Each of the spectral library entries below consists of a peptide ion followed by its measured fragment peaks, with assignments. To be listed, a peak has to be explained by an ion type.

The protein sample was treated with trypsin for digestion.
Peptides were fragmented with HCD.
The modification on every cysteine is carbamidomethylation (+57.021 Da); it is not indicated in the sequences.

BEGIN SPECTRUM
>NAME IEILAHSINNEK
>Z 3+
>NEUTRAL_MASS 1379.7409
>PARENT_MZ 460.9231
m/z,intensidad,asignación
147.113,266,y1
215.139,1000,a2
243.134,223,b2
421.213,180,y7++
456.732,83,y8++
513.276,83,y9++
569.816,65,y10++
625.328,69,y11-H2O++
634.339,81,y11++
704.359,186,y6
841.416,121,y7
912.456,132,y8
END SPECTRUM
Estimated confidence: very strong, 99%

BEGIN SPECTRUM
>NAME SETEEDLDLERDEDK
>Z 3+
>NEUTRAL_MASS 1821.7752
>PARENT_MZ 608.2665
m/z,intensidad,asignación
189.088,1000,a2
203.104,307,int(ET-CO)
213.088,188,int(ET-H2O)
217.083,748,b2
231.098,520,int(ET)
262.142,283,y2
566.781,187,y9++
624.293,138,y10++
624.798,186,y10++ isotope
679.818,313,y11-H2O++
688.814,541,y11++
744.339,171,y12-H2O++
744.824,181,y12-NH3++
753.339,334,y12++
803.862,590,y13++
1019.466,396,y8
1247.585,165,y10
END SPECTRUM
Estimated confidence: very strong, 99%